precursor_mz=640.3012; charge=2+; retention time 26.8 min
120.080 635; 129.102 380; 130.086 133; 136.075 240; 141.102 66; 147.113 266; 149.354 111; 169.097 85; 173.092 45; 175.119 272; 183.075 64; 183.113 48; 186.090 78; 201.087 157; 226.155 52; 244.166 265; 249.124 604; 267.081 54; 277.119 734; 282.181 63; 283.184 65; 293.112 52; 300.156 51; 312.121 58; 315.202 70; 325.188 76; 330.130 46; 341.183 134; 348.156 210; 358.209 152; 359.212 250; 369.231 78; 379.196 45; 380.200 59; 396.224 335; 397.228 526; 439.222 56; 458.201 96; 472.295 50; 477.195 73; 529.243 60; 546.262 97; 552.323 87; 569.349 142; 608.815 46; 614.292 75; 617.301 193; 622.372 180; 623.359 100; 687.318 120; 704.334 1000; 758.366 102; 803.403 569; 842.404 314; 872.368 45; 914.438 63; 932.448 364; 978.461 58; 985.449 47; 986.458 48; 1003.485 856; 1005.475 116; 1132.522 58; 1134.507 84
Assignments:
- 120.080: immonium F
- 173.092: internal-EA-CO
- 175.119: y1
- 183.075: internal-EA-H2O
- 201.087: internal-EA
- 249.124: a2
- 277.119: b2
- 300.156: internal-AEV
- 312.121: internal-EAE-H2O
- 330.130: internal-EAE
- 348.156: b3
- 477.195: b4
- 529.243: y4-NH3
- 546.262: y4
- 617.301: y5
- 704.334: y6
- 803.403: y7
- 914.438: y8-H2O
- 932.448: y8
- 986.458: y9-NH3
- 1003.485: y9
- 1132.522: y10
Peptide call: FEAEVSANQER
Estimated confidence: firm
Monoisotopic mass: 1278.5840 Da
Error: +3.0 ppm
Backbone bonds with an ion: 8 of 10
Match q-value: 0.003
Precursor neutral mass: 1278.588 Da

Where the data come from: Sample conditions: organism: Meandrina meandrites; material: coral nubbin (tissue with skeleton). Digestion was done with trypsin. The spectra were recorded on Orbitrap Fusion Lumos.